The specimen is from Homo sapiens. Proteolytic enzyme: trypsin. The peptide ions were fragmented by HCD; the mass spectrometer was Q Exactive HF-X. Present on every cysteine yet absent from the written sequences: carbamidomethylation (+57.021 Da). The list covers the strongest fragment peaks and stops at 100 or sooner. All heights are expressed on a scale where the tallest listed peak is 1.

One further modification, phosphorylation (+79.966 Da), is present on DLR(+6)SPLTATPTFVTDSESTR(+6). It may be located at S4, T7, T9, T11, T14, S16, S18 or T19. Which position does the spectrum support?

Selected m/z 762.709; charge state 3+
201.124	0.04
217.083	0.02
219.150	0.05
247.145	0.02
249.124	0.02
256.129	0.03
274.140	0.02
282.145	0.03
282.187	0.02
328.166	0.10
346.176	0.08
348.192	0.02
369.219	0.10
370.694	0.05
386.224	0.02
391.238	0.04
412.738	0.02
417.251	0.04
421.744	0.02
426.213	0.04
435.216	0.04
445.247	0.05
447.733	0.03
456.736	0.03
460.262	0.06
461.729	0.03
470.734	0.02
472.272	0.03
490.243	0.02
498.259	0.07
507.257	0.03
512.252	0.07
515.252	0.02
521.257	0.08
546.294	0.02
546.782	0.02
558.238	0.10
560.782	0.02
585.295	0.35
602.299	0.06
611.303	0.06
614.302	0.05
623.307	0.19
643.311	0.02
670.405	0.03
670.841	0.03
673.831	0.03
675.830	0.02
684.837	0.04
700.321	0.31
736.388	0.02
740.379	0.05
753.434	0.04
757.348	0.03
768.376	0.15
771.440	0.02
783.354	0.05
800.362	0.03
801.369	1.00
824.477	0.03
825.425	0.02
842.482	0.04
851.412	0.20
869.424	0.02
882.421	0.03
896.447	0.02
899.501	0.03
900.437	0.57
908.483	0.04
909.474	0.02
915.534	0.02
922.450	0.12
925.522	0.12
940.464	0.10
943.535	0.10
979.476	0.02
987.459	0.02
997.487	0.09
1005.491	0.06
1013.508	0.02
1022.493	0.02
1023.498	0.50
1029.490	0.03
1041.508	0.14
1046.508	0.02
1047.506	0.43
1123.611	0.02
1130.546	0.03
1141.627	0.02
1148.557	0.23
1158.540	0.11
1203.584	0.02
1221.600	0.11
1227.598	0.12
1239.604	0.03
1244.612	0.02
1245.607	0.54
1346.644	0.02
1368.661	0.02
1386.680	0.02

The site is S4, that is, DLR(+6)S(ph)PLTATPTFVTDSESTR(+6). Putting the modification on S4 matches b4 at 558.238 and b6 at 768.376; putting it on T7 does not. Localization to S4 is in line with b4 at 558.238, b6 at 768.376 and b8 at 940.464; localization to T9 is not. Ion(s) y11²⁺ at 623.307, y10 at 1148.557 and y11 at 1245.607: match for S4, no match for T11.

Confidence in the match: 99%
Ion assignments:
a2: 201.124
int TD: 217.083
int FV-CO: 219.150
int FV: 247.145
int TF: 249.124
int TAT-H2O: 256.129
int TAT: 274.140
y2: 282.187
int PTF-H2O: 328.166
int PTF: 346.176
int TFV: 348.192
y3: 369.219
b7-H3PO4²⁺: 386.224
b3: 391.238
b8-H3PO4²⁺: 421.744
b7-H2O²⁺: 426.213
b7²⁺: 435.216
int PTFV: 445.247
b4-H3PO4: 460.262
b8-H2O²⁺: 461.729
b8²⁺: 470.734
b9-H3PO4²⁺: 472.272
y4: 498.259
b9-H2O²⁺: 512.252
y9-H2O²⁺: 515.252
b9²⁺: 521.257
int PTFVT: 546.294
b4: 558.238
b10-H2O²⁺: 560.782
y5: 585.295
b11-H2O²⁺: 611.303
y11-H2O²⁺: 614.302
y11²⁺: 623.307
y12²⁺: 673.831
b12-H2O²⁺: 684.837
y6: 700.321
a6: 740.379
b6: 768.376
b7-H3PO4: 771.440
y7-H2O: 783.354
y7: 801.369
b8-H3PO4: 842.482
b15²⁺: 851.412
b7: 869.424
y8-H2O: 882.421
y8: 900.437
b8-H2O: 922.450
b8: 940.464
b9-H3PO4: 943.535
a9: 1013.508
b9-H2O: 1023.498
b9: 1041.508
y9: 1047.506
y10-H2O: 1130.546
b11-H3PO4: 1141.627
y10: 1148.557
b11-H2O: 1221.600
y11-H2O: 1227.598
b11: 1239.604
y11: 1245.607
y12: 1346.644
b12-H2O: 1368.661
b12: 1386.680